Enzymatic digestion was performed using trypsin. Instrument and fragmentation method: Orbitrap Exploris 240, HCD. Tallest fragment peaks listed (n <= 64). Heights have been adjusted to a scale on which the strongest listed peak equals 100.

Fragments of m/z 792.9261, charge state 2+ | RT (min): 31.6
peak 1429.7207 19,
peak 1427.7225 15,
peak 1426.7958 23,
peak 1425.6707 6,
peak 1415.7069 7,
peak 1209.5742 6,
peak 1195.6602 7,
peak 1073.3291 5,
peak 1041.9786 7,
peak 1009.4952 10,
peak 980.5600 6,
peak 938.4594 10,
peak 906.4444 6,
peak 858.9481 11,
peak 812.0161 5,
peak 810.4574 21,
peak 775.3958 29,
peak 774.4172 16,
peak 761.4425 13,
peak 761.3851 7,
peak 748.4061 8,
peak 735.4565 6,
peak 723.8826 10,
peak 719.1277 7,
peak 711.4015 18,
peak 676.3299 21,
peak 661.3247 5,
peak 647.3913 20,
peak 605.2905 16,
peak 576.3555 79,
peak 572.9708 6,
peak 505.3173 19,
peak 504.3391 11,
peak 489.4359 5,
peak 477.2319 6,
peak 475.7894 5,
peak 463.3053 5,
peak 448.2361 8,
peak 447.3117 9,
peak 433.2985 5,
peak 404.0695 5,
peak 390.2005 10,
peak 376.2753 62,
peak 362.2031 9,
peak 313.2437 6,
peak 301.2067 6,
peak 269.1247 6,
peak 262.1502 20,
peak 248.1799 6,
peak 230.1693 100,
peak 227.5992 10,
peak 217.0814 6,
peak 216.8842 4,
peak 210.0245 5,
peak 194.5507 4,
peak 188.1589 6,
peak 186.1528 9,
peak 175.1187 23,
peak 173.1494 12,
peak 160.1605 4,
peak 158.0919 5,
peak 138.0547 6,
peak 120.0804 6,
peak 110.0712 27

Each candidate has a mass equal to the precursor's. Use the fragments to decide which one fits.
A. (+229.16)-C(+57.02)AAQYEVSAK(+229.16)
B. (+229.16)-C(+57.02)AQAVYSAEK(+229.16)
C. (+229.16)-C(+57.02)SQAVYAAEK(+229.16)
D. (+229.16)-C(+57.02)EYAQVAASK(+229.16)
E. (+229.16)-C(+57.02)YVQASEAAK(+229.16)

Option: C; peptide: (+229.16)-C(+57.02)SQAVYAAEK(+229.16).

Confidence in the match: 99%
Fragment matches: 230.1693 = cleaved tag, 576.3555 = y3, 376.2753 = y1, 775.3958 = b5, 810.4574 = y5, 676.3299 = b4, 647.3913 = y4, 505.3173 = y2, 605.2905 = b3, 390.2005 = b1, 1009.4952 = b7, 938.4594 = b6, 362.2031 = a1, 1195.6602 = y9, 1209.5742 = b9, 477.2319 = b2, 980.5600 = y7